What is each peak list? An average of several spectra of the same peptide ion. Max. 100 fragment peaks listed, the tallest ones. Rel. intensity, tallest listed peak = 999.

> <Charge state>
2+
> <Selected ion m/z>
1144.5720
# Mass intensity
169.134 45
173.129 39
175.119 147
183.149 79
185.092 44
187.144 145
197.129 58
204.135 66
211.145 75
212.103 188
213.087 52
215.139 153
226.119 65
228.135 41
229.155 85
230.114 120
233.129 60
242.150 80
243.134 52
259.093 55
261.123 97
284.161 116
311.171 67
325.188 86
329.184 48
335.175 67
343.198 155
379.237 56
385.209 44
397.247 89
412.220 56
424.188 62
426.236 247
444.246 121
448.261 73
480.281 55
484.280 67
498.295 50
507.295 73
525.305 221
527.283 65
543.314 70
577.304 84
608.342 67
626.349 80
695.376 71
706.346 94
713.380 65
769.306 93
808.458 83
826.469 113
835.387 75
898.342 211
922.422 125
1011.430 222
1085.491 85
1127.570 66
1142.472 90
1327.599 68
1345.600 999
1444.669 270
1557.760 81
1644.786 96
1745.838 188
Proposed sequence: TLQTVTSLVPYYSEEELMGK
Confidence: very high
Modified residues: none
Elemental formula: C102H162N22O35S
Bonds covered: 16 of 19
Species: Escherichia coli
Order taken from the database: T1-L2, P10-Y11, G19-K20
Assigned peaks: [(187.144, "a2"), (197.129, "b2-H2O"), (204.135, "y2"), (212.103, "internal QT-H2O"), (215.139, "b2"), (230.114, "internal QT"), (233.129, "internal PY-CO"), (242.150, "internal LQ"), (243.134, "internal EL"), (259.093, "internal EE"), (261.123, "internal PY"), (311.171, "internal QTV-H2O"), (325.188, "b3-H2O"), (329.184, "internal QTV"), (335.175, "y3"), (343.198, "b3"), (397.247, "internal SLVP"), (424.188, "internal PYY"), (426.236, "b4-H2O"), (444.246, "b4"), (448.261, "y4"), (525.305, "b5-H2O"), (543.314, "b5"), (577.304, "y5"), (626.349, "b6-H2O"), (706.346, "y6"), (713.380, "b7-H2O"), (769.306, "internal PYYSEE"), (826.469, "b8-H2O"), (835.387, "y7"), (922.422, "y8"), (1085.491, "y9"), (1327.599, "y11-H2O"), (1345.600, "y11"), (1444.669, "y12"), (1557.760, "y13"), (1644.786, "y14"), (1745.838, "y15")]

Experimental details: The sample is from Escherichia coli. MS2 fragmentation method: HCD.